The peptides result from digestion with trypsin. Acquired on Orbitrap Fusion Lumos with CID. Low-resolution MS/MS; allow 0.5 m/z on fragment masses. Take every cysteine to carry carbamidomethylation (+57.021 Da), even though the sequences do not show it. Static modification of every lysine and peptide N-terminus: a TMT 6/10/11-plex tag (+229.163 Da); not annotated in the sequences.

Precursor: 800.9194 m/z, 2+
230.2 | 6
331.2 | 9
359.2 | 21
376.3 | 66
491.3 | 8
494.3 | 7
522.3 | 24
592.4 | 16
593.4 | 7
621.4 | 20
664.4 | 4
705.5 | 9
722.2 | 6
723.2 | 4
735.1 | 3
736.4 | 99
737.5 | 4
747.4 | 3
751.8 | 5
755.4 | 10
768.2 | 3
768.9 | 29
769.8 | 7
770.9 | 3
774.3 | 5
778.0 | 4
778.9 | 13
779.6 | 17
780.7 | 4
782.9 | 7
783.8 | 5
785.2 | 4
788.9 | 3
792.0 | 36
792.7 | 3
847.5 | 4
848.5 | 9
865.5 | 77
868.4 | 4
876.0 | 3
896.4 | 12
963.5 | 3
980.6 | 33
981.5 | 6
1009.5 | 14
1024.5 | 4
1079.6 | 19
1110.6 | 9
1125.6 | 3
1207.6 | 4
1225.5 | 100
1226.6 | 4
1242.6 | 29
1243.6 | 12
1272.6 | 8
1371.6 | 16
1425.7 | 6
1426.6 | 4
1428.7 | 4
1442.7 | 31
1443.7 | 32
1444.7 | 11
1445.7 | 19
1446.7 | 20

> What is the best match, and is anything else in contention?
EYVDCLTDK
Assignment confidence: 0.99

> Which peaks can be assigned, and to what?
- b8+, 1225.5
- b4+, 736.4
- y5+, 865.5
- y1+, 376.3
- precursor-H2O++, 792.0
- y6+, 980.6
- y8+, 1242.6
- b2+, 522.3
- b1+, 359.2
- b3+, 621.4
- y7+, 1079.6
- y3+, 592.4
- b6+, 1009.5
- y8+ isotope, 1243.6
- b5+, 896.4
- y4+, 705.5
- a1+, 331.2
- y5-NH3+, 848.5
- b7+, 1110.6
- y2+, 491.3
- a2+, 494.3
- b8+ isotope, 1226.6
- b8-H2O+, 1207.6
- a5+, 868.4
- b4+ isotope, 737.5
- y5-H2O+, 847.5
- y6-NH3+, 963.5